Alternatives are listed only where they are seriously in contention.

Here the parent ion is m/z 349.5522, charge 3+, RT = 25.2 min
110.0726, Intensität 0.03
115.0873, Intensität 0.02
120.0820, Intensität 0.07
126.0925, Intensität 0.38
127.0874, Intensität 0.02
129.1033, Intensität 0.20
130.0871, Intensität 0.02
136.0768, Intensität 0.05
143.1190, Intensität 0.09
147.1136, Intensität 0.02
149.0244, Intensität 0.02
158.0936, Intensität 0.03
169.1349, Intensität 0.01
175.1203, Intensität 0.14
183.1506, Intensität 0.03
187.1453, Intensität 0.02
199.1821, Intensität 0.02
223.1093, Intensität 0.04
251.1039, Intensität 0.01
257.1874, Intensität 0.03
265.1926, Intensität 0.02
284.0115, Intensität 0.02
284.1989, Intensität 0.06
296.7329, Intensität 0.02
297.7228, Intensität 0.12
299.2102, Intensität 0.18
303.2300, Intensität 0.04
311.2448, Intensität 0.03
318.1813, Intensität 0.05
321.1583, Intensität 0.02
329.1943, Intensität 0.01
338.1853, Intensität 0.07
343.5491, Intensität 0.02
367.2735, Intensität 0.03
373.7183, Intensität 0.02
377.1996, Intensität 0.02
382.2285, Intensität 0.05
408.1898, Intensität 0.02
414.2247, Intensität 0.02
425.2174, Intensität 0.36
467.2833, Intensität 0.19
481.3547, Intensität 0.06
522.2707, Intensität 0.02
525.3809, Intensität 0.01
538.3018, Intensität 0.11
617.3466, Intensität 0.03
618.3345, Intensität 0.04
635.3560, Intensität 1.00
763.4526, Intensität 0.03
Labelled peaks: 175.1203 (y(1)); 338.1853 (y(2)); 425.2174 (y(3)); 538.3018 (y(4)); 635.3560 (y(5)); 318.1813 (y(5)++); 763.4526 (y(6)); 382.2285 (y(6)++); 284.1989 (b(2)); 158.0936 (y(1)-NH3); 321.1583 (y(2)-NH3); 408.1898 (y(3)-NH3); 617.3466 (y(5)-H2O); 618.3345 (y(5)-NH3); 373.7183 (y(6)-NH3++); 343.5491 (precursor-H2O+++); 223.1093 (internal-SY-CO); 251.1039 (internal-SY); 136.0768 (Imm-Y)
Top hit: (ac)-IKKPLSYR
Probability correct: 0.95
PTMs: acetylation on the N-terminus
Chemical formula: C49H83N13O12
Monoisotopic mass: 1045.6284 Da
Mass error: +6.1 ppm
Share of listed intensity explained: 55%
Cleavages seen: 6 of 7
Order not shown by the fragments: I1-K2

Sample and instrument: Source organism: Homo sapiens. Peptides were generated by digestion with trypsin. Ions fragmented via HCD.